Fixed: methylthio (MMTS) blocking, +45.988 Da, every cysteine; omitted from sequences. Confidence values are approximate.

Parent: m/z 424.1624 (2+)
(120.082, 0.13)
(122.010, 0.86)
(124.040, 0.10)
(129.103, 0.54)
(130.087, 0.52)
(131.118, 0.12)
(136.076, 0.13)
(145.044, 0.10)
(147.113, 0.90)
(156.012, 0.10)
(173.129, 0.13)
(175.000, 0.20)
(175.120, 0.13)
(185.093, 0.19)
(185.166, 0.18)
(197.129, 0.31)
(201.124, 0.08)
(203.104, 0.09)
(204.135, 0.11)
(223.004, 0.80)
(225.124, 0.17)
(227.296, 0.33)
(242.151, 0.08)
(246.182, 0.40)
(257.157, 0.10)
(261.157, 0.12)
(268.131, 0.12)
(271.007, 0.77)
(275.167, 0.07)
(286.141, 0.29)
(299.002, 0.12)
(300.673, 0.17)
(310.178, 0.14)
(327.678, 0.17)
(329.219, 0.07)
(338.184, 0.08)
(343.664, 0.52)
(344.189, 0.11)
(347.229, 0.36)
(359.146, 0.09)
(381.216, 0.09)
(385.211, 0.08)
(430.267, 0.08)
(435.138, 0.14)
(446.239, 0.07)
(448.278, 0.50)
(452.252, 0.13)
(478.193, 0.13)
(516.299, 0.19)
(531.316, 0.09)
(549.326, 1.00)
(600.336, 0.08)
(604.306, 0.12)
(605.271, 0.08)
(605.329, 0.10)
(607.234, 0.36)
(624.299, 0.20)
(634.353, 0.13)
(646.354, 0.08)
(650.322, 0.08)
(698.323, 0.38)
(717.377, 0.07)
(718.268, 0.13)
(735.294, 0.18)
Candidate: CCTTTVK
Match confidence: 99%
Alternative assignments: -
PTMs: only the fixed ones
Calculated mass: 846.3108 Da
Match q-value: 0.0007
Order taken from the database: none
Ions assigned:
549.326	y5
147.113	y1
122.010	a1
271.007	a2
129.103	y1-H2O
130.087	y1-NH3
448.278	y4
246.182	y2
698.323	y6
347.229	y3
185.093	TT-H2O internal
173.129	TV-CO internal
299.002	b2
203.104	TT internal
531.316	y5-H2O
430.267	y4-H2O
201.124	TV internal
329.219	y3-H2O
275.167	y5²⁺

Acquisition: Organism of origin: Arabidopsis thaliana. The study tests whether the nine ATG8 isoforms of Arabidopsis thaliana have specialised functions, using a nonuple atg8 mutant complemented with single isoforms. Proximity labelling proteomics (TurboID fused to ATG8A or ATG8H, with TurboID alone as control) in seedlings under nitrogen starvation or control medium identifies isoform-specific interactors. Experimental condition: strain: Col-0; material: seedlings, 7-day-old; extract: streptavidin pull-down of biotinylated proteins, on-bead trypsin digest. Proteins were proteolysed with trypsin. The instrument in this experiment was Orbitrap Exploris 480; ions were fragmented by HCD.